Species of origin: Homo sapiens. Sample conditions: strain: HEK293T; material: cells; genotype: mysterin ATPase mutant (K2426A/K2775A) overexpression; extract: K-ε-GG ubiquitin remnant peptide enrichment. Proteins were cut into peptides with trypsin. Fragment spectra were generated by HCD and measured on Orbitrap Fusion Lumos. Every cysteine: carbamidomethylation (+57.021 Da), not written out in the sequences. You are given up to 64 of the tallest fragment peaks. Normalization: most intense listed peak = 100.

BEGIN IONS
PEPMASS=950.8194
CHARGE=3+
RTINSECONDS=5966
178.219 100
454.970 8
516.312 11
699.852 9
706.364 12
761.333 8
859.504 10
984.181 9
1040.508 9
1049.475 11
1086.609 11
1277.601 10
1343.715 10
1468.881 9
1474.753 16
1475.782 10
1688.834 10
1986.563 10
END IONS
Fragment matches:
516.312 y4
706.364 b6
859.504 y6
1049.475 b9
1086.609 y8
1277.601 b11
1343.715 y10
1474.753 y11
1688.834 y13
Top candidate: HVQNQVDEVIDVMQENITK[+114.0429]VIER
How sure: very likely, 90%
Modifications: a diglycine remnant of ubiquitin on K19
Share of listed intensity explained: 37%
Measured neutral mass: 2849.436 Da
Order taken from the database: H1-V6, D7-V9, Q14-E15, N16-I17, T18-K19, V20-R23